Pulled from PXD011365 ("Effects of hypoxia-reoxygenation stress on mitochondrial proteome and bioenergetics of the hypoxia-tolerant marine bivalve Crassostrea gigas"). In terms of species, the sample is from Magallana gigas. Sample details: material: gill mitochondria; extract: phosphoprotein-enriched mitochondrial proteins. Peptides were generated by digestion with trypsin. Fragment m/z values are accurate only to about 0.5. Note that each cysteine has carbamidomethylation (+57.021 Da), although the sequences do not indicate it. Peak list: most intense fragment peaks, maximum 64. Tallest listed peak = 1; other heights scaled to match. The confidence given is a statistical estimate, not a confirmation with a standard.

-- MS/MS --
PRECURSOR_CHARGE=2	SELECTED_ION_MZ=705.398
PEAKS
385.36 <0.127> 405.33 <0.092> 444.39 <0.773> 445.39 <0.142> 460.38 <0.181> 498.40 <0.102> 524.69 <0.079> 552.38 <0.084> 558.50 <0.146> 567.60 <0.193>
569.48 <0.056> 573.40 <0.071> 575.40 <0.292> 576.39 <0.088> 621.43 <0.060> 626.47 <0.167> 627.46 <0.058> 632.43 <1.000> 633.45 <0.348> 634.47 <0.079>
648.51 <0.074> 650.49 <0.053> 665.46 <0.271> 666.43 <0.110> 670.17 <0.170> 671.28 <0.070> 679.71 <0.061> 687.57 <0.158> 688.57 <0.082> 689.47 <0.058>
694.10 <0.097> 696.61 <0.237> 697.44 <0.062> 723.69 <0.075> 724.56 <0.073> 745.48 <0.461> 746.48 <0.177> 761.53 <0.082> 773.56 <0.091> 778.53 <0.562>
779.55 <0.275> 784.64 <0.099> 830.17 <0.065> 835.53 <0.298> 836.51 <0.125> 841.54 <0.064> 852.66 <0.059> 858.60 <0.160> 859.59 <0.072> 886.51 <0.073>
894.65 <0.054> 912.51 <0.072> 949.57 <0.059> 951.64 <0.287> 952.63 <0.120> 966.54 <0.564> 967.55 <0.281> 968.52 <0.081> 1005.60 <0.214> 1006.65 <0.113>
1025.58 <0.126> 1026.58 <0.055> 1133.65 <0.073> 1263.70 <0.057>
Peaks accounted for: y4 at 444.39, y5 at 575.40, y6 at 632.43, y7 at 745.48, y8 at 858.60, y9 at 1005.60, y10^2 at 567.60, b3 at 405.33, b4 at 552.38, b5 at 665.46, b6 at 778.53, b7 at 835.53, b8 at 966.54, b11 at 1263.70, y8-17 at 841.54, b5-17 at 648.51, b6-17 at 761.53, b8-17 at 949.57, p-18^2 at 696.61, y4 M+1 at 445.39, y5 M+1 at 576.39, y6 M+1 at 633.45, b5 M+1 at 666.43, y7 M+1 at 746.48, b6 M+1 at 779.55, b7 M+1 at 836.51, y8 M+1 at 859.59, b8 M+1 at 967.55, y9 M+1 at 1006.65
Proposed peptide: YLQFLLGMPSIK
Match confidence: secure, 99%
PTMs: none
Bond coverage: 8 of 11
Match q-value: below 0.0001
Neutral mass: 1408.781 Da
Order taken from the database: Y1-L2, P9-I11